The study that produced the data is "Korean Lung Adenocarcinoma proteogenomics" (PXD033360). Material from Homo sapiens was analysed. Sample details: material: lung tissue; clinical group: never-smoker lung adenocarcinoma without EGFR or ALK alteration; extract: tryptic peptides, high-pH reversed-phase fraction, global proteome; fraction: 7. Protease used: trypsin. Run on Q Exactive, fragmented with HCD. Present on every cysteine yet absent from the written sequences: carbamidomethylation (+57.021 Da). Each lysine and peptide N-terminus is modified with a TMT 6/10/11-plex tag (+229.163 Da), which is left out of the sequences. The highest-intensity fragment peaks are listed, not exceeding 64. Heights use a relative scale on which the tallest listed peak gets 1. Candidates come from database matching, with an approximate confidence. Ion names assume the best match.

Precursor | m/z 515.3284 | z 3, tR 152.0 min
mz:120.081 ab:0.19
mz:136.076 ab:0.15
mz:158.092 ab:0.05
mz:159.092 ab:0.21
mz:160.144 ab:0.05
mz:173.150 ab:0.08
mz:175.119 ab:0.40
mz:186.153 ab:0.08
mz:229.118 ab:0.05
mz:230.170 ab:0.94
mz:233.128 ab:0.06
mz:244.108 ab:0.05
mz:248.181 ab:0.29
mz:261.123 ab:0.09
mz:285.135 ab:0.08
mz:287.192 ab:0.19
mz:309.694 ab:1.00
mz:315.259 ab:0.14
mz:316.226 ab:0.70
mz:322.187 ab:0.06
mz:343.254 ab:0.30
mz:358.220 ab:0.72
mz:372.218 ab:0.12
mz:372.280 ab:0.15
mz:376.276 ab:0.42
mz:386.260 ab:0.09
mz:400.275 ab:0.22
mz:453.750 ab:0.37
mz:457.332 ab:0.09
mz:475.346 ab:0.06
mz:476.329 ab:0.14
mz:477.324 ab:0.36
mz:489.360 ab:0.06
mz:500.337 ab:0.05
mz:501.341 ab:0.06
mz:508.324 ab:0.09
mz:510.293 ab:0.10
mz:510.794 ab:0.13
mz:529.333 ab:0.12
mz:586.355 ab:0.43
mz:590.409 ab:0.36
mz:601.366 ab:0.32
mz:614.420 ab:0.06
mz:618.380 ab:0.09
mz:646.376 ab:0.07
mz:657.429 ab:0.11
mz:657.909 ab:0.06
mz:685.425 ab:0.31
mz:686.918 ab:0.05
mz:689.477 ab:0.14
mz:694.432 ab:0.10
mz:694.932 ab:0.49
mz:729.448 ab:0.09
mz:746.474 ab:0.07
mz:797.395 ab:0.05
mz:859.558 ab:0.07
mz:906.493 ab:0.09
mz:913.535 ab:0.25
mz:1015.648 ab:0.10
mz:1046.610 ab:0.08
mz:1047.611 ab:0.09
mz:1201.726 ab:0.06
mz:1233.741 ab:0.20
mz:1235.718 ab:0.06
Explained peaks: 175.119 y1 +R; 316.226 y3++ +VK; 746.474 y4 +D; 859.558 y5 +I; 1015.648 y7 +GV; 508.324 y7++; 1201.726 y8 +W; 601.366 y8++; 343.254 b1 +L; 529.333 b2 +W; 586.355 b3 +G; 685.425 b4 +V; 913.535 b6 +ID; 158.092 y1-NH3; 614.420 y3-NH3; 729.448 y4-NH3; 315.259 a1; 501.341 a2; 657.429 a4; 159.092 Imm-W; 230.170 tag ion
Hits:
* LWGVIDVKR [very high]
Formula: C67[13C]8H124N16[15N]2O16; Mass error: -1.2 ppm; Bond coverage: 7 of 8; Organism: Homo sapiens; Order not shown by the fragments: V7-K8